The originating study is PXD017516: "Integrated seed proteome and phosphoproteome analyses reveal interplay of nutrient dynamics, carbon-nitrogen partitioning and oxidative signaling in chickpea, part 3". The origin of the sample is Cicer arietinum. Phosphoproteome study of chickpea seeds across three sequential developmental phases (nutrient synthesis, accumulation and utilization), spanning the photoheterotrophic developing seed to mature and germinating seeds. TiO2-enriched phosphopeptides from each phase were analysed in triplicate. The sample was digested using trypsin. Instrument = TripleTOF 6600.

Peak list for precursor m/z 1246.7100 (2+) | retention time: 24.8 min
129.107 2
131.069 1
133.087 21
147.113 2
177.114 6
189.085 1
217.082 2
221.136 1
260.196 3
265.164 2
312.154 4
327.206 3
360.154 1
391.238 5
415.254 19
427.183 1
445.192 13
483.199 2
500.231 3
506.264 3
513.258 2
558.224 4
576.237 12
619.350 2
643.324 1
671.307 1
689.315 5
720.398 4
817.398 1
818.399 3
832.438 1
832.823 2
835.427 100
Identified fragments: no assignments
Best candidate: no peptide assigned
Precursor neutral mass: 2491.405 Da